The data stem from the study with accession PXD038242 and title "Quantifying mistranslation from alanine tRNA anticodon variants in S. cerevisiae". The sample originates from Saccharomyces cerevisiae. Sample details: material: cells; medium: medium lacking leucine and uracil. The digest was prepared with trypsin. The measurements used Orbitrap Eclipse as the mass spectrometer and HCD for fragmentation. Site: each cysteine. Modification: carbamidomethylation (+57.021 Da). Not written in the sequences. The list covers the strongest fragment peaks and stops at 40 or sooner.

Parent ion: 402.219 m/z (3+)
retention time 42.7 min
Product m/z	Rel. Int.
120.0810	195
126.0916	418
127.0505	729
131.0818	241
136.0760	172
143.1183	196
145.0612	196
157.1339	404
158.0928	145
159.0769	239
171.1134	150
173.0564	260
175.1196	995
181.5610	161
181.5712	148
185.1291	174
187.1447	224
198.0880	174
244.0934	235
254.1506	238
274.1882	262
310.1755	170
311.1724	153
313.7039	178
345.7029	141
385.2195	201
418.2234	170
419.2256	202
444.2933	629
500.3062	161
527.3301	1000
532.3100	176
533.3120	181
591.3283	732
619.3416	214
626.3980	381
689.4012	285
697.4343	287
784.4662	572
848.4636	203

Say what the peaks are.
{"175.1196": "y1 +R", "274.1882": "y2 +V", "444.2933": "y3 +K[Acetyl]", "591.3283": "y4 +M[Oxidation]", "345.7029": "y5++ +V", "848.4636": "y7 +SA", "173.0564": "b2 +GD", "244.0934": "b3 +A", "158.0928": "y1-NH3", "527.3301": "y4-CH4SO", "626.3980": "y5-CH4SO", "313.7039": "y5-CH4SO++", "697.4343": "y6-CH4SO", "784.4662": "y7-CH4SO", "145.0612": "a2", "126.0916": "imm. K(ac)-NH3", "143.1183": "imm. K(ac)"}

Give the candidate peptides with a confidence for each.
GDALSAVM[Oxidation]K[Acetyl]VR (0.99)

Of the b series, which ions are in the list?
b2 and b3.

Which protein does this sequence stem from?
Asparagine--tRNA ligase, cytoplasmic (DED81, P38707), residues 244 to 254.